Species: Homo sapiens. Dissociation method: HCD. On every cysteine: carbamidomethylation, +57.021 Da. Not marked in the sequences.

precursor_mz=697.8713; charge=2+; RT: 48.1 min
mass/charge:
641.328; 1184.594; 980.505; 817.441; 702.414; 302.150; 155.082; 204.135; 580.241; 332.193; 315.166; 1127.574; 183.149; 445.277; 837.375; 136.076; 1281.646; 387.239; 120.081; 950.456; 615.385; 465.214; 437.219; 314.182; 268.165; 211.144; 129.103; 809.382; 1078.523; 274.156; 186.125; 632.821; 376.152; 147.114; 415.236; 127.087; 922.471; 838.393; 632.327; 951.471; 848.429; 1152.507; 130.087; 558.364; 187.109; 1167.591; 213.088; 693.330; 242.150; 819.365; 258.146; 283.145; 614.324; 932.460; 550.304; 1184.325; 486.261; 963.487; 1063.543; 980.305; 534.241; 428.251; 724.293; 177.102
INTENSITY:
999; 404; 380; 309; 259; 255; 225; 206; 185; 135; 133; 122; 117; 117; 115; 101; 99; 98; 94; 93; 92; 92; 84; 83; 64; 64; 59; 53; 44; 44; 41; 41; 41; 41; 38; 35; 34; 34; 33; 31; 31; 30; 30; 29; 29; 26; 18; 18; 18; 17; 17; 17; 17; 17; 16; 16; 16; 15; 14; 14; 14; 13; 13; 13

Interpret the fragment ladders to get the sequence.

The precursor's neutral mass is 1393.728 Da, given m/z 697.8713 and charge 2+.

Start at 19.018 (water plus a proton) and follow the y series from the C-terminus:
y1 147.114: +128.096 = K
y2 204.135: +57.021 = G
y3 332.193: +128.058 = Q
y4 445.277: +113.084 = L/I
y5 558.364: +113.087 = L/I
y6 615.385: +57.021 = G
y7 702.414: +87.029 = S
y8 817.441: +115.027 = D
y9 980.505: +163.064 = Y
y10 1127.574: +147.069 = F
y11 1184.594: +57.020 = G
y12 1281.646: +97.052 = P
End of the y ladder to MH+: 113.09 = L/I

The b ladder begins at 1.007 (a proton) and is read from the N-terminus:
b2 211.144: +210.137 = possibly L/I + P (order not shown)
b3 268.165: +57.021 = G
b4 415.236: +147.071 = F
b6 693.330: +278.094 = possibly D + Y, or F + M, or M + M(+15.99) (order not shown)
b8 837.375: +144.045 = possibly G + S (order not shown)
b9 950.456: +113.081 = L/I
b10 1063.543: +113.087 = L/I
Subtract the last b ion from the whole peptide (MH+, less water): 313.18 = unidentified residues

Matched to IPGFYDSGLLQGK, 1393.724 Da calc. The mass differences alone cannot distinguish L from I.

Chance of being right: 0.99
Fragment assignments:
120.081,F immonium
127.087,int PG-CO
129.103,y1-H2O
130.087,y1-NH3
136.076,Y immonium
147.114,y1
155.082,int PG
183.149,a2
186.125,y2-H2O
187.109,y2-NH3
204.135,y2
211.144,b2
242.150,int LQ
258.146,int SGL
268.165,b3
302.150,int PGF
314.182,y3-H2O
315.166,y3-NH3
332.193,y3
387.239,a4
415.236,b4
428.251,y4-NH3
445.277,y4
465.214,int PGFY
558.364,y5
580.241,int PGFYD
615.385,y6
632.327,y12-H2O++
641.328,y12++
693.330,b6
702.414,y7
809.382,a8
817.441,y8
819.365,b8-H2O
837.375,b8
922.471,a9
932.460,b9-H2O
950.456,b9
963.487,y9-NH3
980.505,y9
1063.543,b10
1127.574,y10
1184.594,y11
1281.646,y12